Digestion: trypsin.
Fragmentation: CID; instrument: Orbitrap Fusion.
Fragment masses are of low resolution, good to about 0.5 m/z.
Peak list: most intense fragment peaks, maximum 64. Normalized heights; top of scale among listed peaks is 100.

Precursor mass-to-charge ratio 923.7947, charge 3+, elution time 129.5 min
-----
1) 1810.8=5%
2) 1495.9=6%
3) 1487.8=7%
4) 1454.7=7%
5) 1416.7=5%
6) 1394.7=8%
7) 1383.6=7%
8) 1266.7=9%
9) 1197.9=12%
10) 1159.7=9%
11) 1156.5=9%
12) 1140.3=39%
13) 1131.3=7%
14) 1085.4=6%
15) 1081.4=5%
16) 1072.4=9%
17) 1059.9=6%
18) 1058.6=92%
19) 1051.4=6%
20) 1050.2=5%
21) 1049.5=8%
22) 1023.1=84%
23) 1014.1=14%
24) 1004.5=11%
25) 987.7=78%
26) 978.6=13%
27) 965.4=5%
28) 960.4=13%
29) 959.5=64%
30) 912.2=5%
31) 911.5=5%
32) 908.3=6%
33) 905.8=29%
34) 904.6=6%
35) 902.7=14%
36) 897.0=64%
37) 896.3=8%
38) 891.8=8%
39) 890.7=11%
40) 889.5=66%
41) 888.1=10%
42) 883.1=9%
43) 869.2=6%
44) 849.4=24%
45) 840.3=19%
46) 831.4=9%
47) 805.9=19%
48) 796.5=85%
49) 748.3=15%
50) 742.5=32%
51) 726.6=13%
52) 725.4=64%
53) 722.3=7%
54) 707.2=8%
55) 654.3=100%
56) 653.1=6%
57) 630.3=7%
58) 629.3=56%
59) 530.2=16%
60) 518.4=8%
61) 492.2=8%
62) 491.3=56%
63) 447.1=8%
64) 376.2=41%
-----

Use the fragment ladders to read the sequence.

Taking the precursor at m/z 923.7947 with its charge of 3+, we get a neutral mass of 2768.362 Da.

Reading from the C-terminal end, the y series starts at water plus a proton (19.018):
y1 376.2: +357.2 = K(+229.16)
y2 491.3: +115.1 = D
y3 654.3: +163.0 = Y
y4 725.4: +71.1 = A
y5 796.5: +71.1 = A
y6 959.5: +163.0 = Y
y7 1072.4: +112.9 = L/I
y8 1159.7: +87.3 = S
Mass difference, last y ion to MH+: 1609.7 = residues left unassigned

b series, N-terminal end first, starting from the mass of a proton (1.007):
b(n) 530.2: +529.2 = a gap, perhaps H + Y, or N + W, after taking off the terminal +229.16
b(n) 629.3: +99.1 = V
b(n) 742.5: +113.2 = L/I
b(n) 889.5: +147.0 = F
b(n) 1004.5: +115.0 = D
b(n) 1266.7: +262.2 = a gap, perhaps D + F, or D + M(+15.99), or M + M, or V + Y
b(n) 1394.7: +128.0 = Q
b(n) 1495.9: +101.2 = T
b(n) 1810.8: +314.9 = a gap, perhaps E + W

The complement of y 1159.7 lies 114.8 from b 1495.9: D

These steps get as far as [gap 529.2]VLFD[gap 262.2]QTDSLYAAYDK[TMT6plex], leaving the gaps open. L stands for leucine or isoleucine, which have the same mass.

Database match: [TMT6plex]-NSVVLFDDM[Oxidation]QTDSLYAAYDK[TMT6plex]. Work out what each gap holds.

Gap 529.2 -> [TMT6plex]-NSV (529.306)
Gap 262.2 -> DM[Oxidation] (262.062)
The peptide's calculated mass is 2768.362 Da.

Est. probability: 99%
Peaks accounted for:
* 376.2 = y1+
* 491.3 = y2+
* 654.3 = y3+
* 725.4 = y4+
* 796.5 = y5+
* 959.5 = y6+
* 1072.4 = y7+
* 1159.7 = y8+
* 530.2 = b3+
* 629.3 = b4+
* 742.5 = b5+
* 889.5 = b6+
* 1004.5 = b7+
* 1266.7 = b9+
* 1394.7 = b10+
* 1495.9 = b11+
* 748.3 = b11++
* 805.9 = b12++
* 849.4 = b13++
* 1810.8 = b14+
* 905.8 = b14++
* 987.7 = b15++
* 1023.1 = b16++
* 1058.6 = b17++
* 1140.3 = b18++
* 1197.9 = b19++
* 840.3 = b13-H2O++
* 897.0 = b14-H2O++
* 978.6 = b15-H2O++
* 1014.1 = b16-H2O++
* 1049.5 = b17-H2O++
* 492.2 = y2+ iso1
* 630.3 = b4+ iso1
* 726.6 = y4+ iso1
* 890.7 = b6+ iso1
* 960.4 = y6+ iso1